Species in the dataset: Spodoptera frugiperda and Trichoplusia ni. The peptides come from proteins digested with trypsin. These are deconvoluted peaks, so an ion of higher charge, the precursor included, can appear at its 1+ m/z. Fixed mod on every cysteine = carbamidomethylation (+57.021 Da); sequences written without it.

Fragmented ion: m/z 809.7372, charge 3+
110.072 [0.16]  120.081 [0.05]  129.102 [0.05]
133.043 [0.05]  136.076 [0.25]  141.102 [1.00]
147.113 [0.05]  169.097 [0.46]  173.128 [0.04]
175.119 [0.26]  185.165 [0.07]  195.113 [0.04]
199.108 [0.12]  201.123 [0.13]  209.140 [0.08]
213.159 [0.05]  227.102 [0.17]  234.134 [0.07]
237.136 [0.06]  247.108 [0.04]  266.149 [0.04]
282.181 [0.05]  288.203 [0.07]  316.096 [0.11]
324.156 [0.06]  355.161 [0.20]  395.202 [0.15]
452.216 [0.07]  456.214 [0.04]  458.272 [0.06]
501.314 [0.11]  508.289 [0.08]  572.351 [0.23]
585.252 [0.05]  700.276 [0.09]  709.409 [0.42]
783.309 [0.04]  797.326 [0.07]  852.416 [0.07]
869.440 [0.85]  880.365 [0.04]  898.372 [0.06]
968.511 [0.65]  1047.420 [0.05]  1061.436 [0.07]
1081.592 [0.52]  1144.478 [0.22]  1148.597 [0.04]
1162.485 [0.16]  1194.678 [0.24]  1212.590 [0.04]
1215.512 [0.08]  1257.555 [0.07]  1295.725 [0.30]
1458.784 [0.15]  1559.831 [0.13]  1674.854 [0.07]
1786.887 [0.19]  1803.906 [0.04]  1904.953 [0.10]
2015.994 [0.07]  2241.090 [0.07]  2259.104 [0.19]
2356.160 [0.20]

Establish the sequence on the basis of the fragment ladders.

Given a precursor m/z of 809.7372 and a charge of 3+, the neutral mass equals 2426.190 Da.

y fragments, read from the C-terminus, starting with one water and one proton (19.018):
y1 175.119: +156.101 = R
y2 288.203: +113.084 = L/I
y4 501.314: +213.111 = possibly G + R, or N + V
y5 572.351: +71.037 = A
y6 709.409: +137.058 = H
y7 869.440: +160.031 = C(+57.02)
y8 968.511: +99.071 = V
y9 1081.592: +113.081 = L/I
y10 1194.678: +113.086 = L/I
y11 1295.725: +101.047 = T
y12 1458.784: +163.059 = Y
y13 1559.831: +101.047 = T
y14 1674.854: +115.023 = D
y15 1803.906: +129.052 = E
y16 1904.953: +101.047 = T
y ion 2259.104: +354.151 = a gap of unknown composition
y ion 2356.160: +97.056 = P
Gap from the last y ion to MH+: 71.04 = A

The b ladder begins at 1.007 (a proton) and is read from the N-terminus:
b2 169.097: +168.090 = possibly A + P
b3 266.149: +97.052 = P

Between the cleavages of b 266.149 and y 1904.953, by the precursor mass: 257.10 = possibly A + W, or C(+57.02) + P, or E + Q

The steps fix APP<257.10>TEDTYTLLVCHA<213.111>LR, where a mass stands for residues that they leave open. Read L as L or I.

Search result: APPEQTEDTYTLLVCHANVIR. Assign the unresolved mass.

257.10 Da is EQ, whose residues add up to 257.101.
213.111 Da is NV, whose residues add up to 213.111.
Whole peptide: calculated 2426.190 Da, measured 2426.190.

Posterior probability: 0.99
What each peak is: Imm-H = 110.072, Imm-C(cam) = 133.043, Imm-Y = 136.076, a2 = 141.102, b2 = 169.097, y1 = 175.119, internal-LV-28 = 185.165, internal-PP = 195.113, internal-PE-28 = 199.108, internal-LV = 213.159, internal-PE = 227.102, b3 = 266.149, y2 = 288.203, internal-PPE = 324.156, internal-PEQ = 355.161, internal-PPEQ = 452.216, y4 = 501.314, y5 = 572.351, internal-PEQTE = 585.252, internal-PEQTED = 700.276, y6 = 709.409, y7-17 = 852.416, y7 = 869.440, y8 = 968.511, y9 = 1081.592, y10 = 1194.678, b11-18 = 1215.512, y11 = 1295.725, y12 = 1458.784, y13 = 1559.831, y14 = 1674.854, y15-17 = 1786.887, y15 = 1803.906, y16 = 1904.953, y17-17 = 2015.994, y19-18 = 2241.090, y19 = 2259.104, y20 = 2356.160